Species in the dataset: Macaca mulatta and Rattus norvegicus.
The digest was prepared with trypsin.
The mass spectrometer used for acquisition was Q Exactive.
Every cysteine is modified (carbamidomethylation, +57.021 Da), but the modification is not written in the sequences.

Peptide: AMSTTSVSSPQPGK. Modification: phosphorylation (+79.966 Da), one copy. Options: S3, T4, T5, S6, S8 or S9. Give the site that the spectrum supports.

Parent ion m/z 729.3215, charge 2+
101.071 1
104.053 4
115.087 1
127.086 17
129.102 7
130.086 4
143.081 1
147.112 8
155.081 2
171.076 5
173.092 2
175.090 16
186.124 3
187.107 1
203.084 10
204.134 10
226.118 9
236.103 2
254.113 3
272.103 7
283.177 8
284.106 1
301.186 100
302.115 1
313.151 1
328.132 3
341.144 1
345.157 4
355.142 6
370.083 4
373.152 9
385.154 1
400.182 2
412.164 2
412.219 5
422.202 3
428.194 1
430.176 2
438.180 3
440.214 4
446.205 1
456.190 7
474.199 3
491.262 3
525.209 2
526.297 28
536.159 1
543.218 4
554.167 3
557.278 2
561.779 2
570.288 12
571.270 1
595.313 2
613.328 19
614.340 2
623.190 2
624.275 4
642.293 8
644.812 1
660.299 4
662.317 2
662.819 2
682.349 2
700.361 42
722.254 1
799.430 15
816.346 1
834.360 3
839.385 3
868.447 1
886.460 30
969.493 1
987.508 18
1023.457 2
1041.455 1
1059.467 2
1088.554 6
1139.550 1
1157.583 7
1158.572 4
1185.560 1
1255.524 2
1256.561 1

The site of modification is S3; the peptide is AMS[Phospho]TTSVSSPQPGK. For b3 at 370.083 and y11 at 1088.554, S3 gives a match and placement on T4 gives none. The ions b3 at 370.083, y10 at 987.508 and y11 at 1088.554 fit S3 and not T5. Judged by y9 at 886.460, y10 at 987.508 and y11 at 1088.554, the fit is to S3 and not to S6.

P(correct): 0.99
Peak identities: 147.112 = y1 +K | 204.134 = y2 +G | 301.186 = y3 +P | 526.297 = y5 +PQ | 613.328 = y6 +S | 700.361 = y7 +S | 799.430 = y8 +V | 886.460 = y9 +S | 987.508 = y10 +T | 1088.554 = y11 +T | 203.084 = b2 +AM | 370.083 = b3 +S[Phospho] | 129.102 = y1-H2O | 130.086 = y1-NH3 | 186.124 = y2-H2O | 187.107 = y2-NH3 | 283.177 = y3-H2O | 412.219 = y4-NH3 | 595.313 = y6-H2O | 682.349 = y7-H2O | 868.447 = y9-H2O | 969.493 = y10-H2O | 1157.583 = y12-H3PO4 | 644.812 = y13-H3PO4 2+ | 272.103 = b3-H3PO4 | 373.152 = b4-H3PO4 | 474.199 = b5-H3PO4 | 554.167 = b5-H2O | 660.299 = b7-H3PO4 | 834.360 = b9-H3PO4 | 1059.467 = b11-H3PO4 | 175.090 = a2 | 127.086 = int PG-CO | 155.081 = int PG | 226.118 = int PQ | 313.151 = int SPQ | 400.182 = int SSPQ | 101.071 = Imm-Q | 104.053 = Imm-M